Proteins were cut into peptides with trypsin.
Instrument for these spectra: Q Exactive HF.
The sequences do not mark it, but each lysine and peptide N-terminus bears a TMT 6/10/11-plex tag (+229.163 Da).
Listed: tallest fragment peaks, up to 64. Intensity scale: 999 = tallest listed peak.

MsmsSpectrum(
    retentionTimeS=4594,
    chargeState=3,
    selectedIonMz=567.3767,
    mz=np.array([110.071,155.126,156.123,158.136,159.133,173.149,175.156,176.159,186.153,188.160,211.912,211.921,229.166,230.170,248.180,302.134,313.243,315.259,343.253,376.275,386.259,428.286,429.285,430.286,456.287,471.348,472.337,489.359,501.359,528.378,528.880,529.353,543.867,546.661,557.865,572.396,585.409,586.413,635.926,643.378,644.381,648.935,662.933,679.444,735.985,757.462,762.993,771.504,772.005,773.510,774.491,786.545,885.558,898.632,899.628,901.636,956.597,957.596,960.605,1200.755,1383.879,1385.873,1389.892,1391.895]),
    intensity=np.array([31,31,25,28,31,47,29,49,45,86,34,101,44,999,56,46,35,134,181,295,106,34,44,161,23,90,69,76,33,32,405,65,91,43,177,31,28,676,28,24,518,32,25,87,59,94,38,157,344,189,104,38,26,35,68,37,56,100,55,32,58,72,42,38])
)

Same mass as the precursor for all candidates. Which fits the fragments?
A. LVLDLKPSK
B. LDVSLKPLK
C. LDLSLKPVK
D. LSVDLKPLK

D, i.e. LSVDLKPLK. b and y ions matched in the spectrum: 4 for A, 12 for B, 5 for C and 14 for D.

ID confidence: very strong
Identified fragments: 376.275: y1 | 489.359: y2 | 586.413: y3 | 472.337: y4(2+) | 528.880: y5(2+) | 635.926: y7(2+) | 679.444: y8(2+) | 343.253: b1 | 430.286: b2 | 529.353: b3 | 644.381: b4 | 757.462: b5 | 557.865: b6(2+) | 662.933: b8(2+) | 471.348: y2-H2O | 315.259: a1 | 501.359: a3 | 302.134: internal SVD | 230.170: cleaved tag